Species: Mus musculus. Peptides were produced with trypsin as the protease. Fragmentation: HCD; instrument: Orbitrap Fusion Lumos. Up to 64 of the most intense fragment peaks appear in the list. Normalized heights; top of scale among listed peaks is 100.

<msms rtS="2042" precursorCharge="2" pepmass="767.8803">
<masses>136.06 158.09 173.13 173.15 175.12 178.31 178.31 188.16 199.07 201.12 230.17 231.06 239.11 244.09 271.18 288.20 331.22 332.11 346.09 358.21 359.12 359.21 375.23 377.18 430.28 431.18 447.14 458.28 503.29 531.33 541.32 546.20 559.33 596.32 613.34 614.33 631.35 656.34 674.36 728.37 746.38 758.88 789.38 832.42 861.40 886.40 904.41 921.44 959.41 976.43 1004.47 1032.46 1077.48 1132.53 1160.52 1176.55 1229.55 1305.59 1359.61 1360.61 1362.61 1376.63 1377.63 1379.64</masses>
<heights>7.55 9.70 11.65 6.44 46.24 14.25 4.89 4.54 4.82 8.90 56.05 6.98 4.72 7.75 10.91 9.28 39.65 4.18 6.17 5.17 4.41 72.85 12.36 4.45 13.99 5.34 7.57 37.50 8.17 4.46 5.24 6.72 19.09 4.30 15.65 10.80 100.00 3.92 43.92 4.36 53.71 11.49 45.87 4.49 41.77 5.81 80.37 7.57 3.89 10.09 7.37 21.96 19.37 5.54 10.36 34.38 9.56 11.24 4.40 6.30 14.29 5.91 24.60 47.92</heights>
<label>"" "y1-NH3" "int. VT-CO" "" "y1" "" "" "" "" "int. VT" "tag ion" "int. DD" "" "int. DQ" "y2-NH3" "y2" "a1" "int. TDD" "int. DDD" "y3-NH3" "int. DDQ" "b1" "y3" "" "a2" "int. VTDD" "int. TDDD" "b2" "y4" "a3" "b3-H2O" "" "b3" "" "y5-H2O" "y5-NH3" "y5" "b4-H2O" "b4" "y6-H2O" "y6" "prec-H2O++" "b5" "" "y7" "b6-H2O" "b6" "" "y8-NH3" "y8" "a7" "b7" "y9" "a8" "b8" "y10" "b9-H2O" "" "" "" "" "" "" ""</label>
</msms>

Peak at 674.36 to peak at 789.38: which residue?
A residue mass of 115.03, that of aspartate (D), matches the observed gap of 115.02.

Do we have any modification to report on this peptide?
Yes, modified as follows: a TMT 6/10/11-plex tag on the N-terminus.

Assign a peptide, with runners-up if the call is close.
(tmt)-EVTDDDQQSLR
Match probability: 99%